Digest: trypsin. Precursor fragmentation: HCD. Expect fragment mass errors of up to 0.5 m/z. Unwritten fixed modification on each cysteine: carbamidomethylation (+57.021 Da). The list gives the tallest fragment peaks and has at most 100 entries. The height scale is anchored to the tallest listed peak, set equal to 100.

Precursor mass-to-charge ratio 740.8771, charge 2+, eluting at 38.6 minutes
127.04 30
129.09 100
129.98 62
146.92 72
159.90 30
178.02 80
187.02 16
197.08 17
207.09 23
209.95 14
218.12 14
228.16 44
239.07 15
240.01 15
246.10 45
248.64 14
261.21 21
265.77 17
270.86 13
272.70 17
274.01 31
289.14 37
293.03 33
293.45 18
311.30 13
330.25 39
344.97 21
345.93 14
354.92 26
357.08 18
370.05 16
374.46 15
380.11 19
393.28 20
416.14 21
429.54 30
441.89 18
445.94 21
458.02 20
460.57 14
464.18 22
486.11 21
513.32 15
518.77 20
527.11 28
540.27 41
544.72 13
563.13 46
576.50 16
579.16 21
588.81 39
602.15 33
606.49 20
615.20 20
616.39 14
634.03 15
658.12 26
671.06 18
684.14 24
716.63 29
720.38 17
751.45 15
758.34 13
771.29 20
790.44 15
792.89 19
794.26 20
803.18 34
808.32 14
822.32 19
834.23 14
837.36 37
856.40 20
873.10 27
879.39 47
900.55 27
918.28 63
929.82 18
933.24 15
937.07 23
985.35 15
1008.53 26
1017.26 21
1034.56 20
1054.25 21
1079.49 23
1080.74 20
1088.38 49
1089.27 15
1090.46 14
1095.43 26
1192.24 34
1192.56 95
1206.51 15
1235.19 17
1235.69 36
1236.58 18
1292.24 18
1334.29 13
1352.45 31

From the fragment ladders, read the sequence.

At charge 2+, a precursor m/z of 740.8771 gives a neutral mass of 1479.740 Da.

y ladder, read from the C-terminal end, beginning with water plus a proton (19.018):
y1 146.92: +127.90 = K/Q
y2 246.10: +99.18 = V
y3 393.28: +147.18 = F
y4 464.18: +70.90 = A
y5 563.13: +98.95 = V
y ion 822.32: +259.19 = a gap that could be C(+57.02) + V, or K/Q + M
y ion 879.39: +57.07 = G
y ion 1008.53: +129.14 = E
y ion 1079.49: +70.96 = A
y ion 1192.56: +113.07 = L/I
y ion 1352.45: +159.89 = C(+57.02)
Going from the last y ion to the whole peptide (MH+): 128.30 = K/Q

b ladder, starting at 1.007 for a proton, read from the N-terminus:
b2 289.14: +288.13 = a gap that could be C(+57.02) + K/Q
b ion 602.15: +313.01 = an unread stretch
b ion 803.18: +201.03 = a gap that could be N + S
b ion 918.28: +115.10 = D
b ion 1017.26: +98.98 = V
b ion 1088.38: +71.12 = A
b ion 1235.69: +147.31 = F
Taking water and the last b ion from MH+ leaves 227.05 = a gap that could be A + R, or K/Q + V, or L/I + N

Between the cleavages of b 803.18 and y 822.32, by the precursor mass: 143.75 = a gap that could be G + S

From these steps alone: (K/Q)CLAEG[143.75 Da]DVAFV(K/Q). I and L are not distinguished.

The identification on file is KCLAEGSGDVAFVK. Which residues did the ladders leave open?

SG weighs 144.053, for the gap of 143.75.
Whole peptide: calculated 1479.739 Da, measured 1479.740.

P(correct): 99%
Ion assignments: y1 146.92, y2 246.10, y3 393.28, y4 464.18, y5 563.13, y8 822.32, y9 879.39, y10 1008.53, y11 1079.49, y11++ 540.27, y12 1192.56, y13 1352.45, b2 289.14, b5 602.15, b8 803.18, b9 918.28, b10 1017.26, b11 1088.38, b12 1235.69, y1-H2O 129.09, y2-H2O 228.16, b2-H2O 270.86, b11 M+1 1089.27, b12 M+1 1236.58